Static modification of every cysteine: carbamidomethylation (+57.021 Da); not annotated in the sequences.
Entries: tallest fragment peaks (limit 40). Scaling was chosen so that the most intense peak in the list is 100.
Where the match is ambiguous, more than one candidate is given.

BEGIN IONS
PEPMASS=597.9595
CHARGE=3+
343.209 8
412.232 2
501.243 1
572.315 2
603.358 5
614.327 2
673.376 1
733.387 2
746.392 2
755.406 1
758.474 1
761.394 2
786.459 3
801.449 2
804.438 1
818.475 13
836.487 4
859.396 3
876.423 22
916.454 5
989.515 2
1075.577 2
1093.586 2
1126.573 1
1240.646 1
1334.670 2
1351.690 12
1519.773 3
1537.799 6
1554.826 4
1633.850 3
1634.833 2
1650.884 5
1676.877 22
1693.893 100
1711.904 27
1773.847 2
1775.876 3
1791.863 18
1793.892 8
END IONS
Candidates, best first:
  RENTLFDIHRS[+79.9663]PAR 99%
Error: -0.6 ppm; Intensity explained: 33%; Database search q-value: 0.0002; Taxon: Homo sapiens; Observed mass: 1790.857 Da; Residues the ladder does not order: R1-T4, R10-S11, P12-R14
What each peak is: y3 = 343.209; y4-H3PO4 = 412.232; b4 = 501.243; b5 = 614.327; b6 = 761.394; y7-H3PO4 = 818.475; b7-NH3 = 859.396; b7 = 876.423; y7 = 916.454; b8 = 989.515; b9 = 1126.573; b11-H3PO4 = 1351.690; b13-H3PO4 = 1519.773; y13-H3PO4 = 1537.799; precursor = 1791.863

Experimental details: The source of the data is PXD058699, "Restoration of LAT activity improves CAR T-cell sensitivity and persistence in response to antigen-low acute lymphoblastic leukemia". Sample species: Homo sapiens. The proteins underwent trypsin digestion. The peptides were measured on Q Exactive HF-X. Peaks come from MaxQuant's processed lists, in which most multiply charged fragments are given as 1+.